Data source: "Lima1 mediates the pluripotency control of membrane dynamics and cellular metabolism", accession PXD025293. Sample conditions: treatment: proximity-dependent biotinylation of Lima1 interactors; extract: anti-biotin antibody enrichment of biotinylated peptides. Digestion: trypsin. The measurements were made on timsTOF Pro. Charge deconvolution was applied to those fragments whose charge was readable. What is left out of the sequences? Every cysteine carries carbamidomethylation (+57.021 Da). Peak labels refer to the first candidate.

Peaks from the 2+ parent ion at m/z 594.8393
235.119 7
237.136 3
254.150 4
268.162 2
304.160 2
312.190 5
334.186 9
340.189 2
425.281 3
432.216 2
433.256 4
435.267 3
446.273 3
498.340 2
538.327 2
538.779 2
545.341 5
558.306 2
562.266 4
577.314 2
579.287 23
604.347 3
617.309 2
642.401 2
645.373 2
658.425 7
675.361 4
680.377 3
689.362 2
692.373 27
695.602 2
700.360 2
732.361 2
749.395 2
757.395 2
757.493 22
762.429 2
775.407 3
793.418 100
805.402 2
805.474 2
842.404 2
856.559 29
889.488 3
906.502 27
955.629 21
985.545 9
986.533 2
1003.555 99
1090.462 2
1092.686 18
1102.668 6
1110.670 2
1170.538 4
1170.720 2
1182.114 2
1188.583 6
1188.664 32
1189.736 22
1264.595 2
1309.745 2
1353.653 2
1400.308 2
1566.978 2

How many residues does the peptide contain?
Peptide length = 10 residues.

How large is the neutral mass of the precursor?
Neutral mass = 2 × (m/z − 1.00728) = 1187.664 Da.

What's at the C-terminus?
R, arginine.

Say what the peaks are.
y2 +ER = 304.16; y3 +Q = 432.22; y4 +F = 579.29; y5 +I = 692.37; y6 +T = 793.42; y7 +I = 906.50; y8 +P = 1003.56; y4-NH3 = 562.27; y6-H2O = 775.41; y8-H2O = 985.55; y8-NH3 = 986.53; parent = 1188.66; internal-PIT = 312.19

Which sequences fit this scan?
GKPITIFQER (high)

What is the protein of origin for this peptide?
Glyceraldehyde-3-phosphate dehydrogenase (Gapdh, P16858), residues 69 to 78; number of other genes with the same peptide: 2.